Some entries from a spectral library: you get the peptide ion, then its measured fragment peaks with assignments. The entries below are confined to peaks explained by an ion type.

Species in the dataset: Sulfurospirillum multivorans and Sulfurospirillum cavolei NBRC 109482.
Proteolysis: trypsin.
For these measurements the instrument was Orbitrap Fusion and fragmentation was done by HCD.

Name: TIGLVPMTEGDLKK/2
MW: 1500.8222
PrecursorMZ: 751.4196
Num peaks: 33
129.102 55 y1-18
130.086 12 y1-17
143.118 23 int IG-28
147.113 28 y1
171.113 48 int IG
187.144 292 a2
215.139 141 b2
242.186 15 int LK
254.150 22 b3-18
270.181 37 int GLV
272.160 256 b3
284.197 22 int IGL
357.250 155 a4
367.234 60 b4-18
385.245 191 b4
388.292 29 y3
456.318 60 a5
459.191 12 int PMTE
466.303 84 b5-18
484.313 57 b5
509.766 108 y9^2
559.300 26 y10^2
560.341 38 y5
631.240 62 int PMTEGD
644.354 14 y12^2
689.383 18 y6
790.432 45 y7
921.473 28 y8
1000.515 44 y9-18
1018.525 999 y9
1117.593 153 y10
1230.677 12 y11
1287.699 148 y12
Certainty: 95%

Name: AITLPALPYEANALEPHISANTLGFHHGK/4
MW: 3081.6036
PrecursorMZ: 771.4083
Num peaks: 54
110.071 48 H immonium
136.076 64 Y immonium
141.102 171 int PA-28
157.134 404 a2
169.097 999 int PA
185.129 411 b2
187.144 174 int IT-28
197.129 47 int IT-18
215.139 96 int IT
233.129 157 int PY-28
235.119 87 int PH
261.124 131 int PY
268.166 766 b3-18
282.181 586 int LPA
286.176 743 b3
341.193 152 y3
371.266 65 a4
381.250 297 b4-18
383.229 47 int TLPA
390.166 146 int PYE
399.261 75 b4
461.204 96 int PYEA
478.253 70 y4
478.303 51 b5-18
549.341 87 b6-18
567.351 57 b6
575.247 45 int PYEAN
646.285 63 int PYEANA
662.425 58 b7-18
671.341 46 int PALPYE
682.344 163 y6
709.870 50 y13^2
758.396 371 y14^2
795.428 55 y7
801.735 358 y22^3
813.913 49 y15-18^2
822.918 55 y15^2
839.430 121 y23^3
879.460 101 y16^2
895.459 133 y25^3
914.978 99 y17^2
972.000 132 y18^2
1007.519 161 y19^2
1010.520 53 y9
1072.040 147 y20^2
1081.556 47 y10
1153.571 126 y21^2
1168.588 216 y11
1193.093 82 y22-18^2
1193.591 137 y22-17^2
1202.098 806 y22^2
1258.640 52 y23^2
1281.672 69 y12
1515.785 134 y14
Certainty: 99%

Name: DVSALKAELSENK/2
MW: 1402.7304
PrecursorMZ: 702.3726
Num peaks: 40
129.102 907 y1-18
130.086 186 y1-17
147.113 373 y1
159.076 83 int SA
187.108 999 a2
215.103 611 b2
242.186 136 int LK
244.129 154 y2-17
261.156 680 y2
284.124 290 b3-18
302.135 275 b3
355.161 775 b4-18
372.188 93 y3-18
373.172 421 b4
387.187 83 y7-17^2
390.198 104 y3
458.261 100 a5
459.748 72 y8^2
477.231 299 y4
486.256 229 b5
516.290 84 y9^2
551.809 185 y10^2
590.315 229 y5
595.325 644 y11^2
644.860 221 y12^2
685.388 162 b7
693.369 157 parent-18^2
693.867 175 parent-18^2 iso1
719.358 234 y6
790.395 872 y7
797.403 211 b8-17
814.432 192 b8
901.461 97 y8-17
918.490 801 y8
927.516 106 b9
1014.547 108 b10
1031.574 374 y9
1102.611 153 y10
1143.589 125 b11
1189.643 356 y11
Certainty: 99%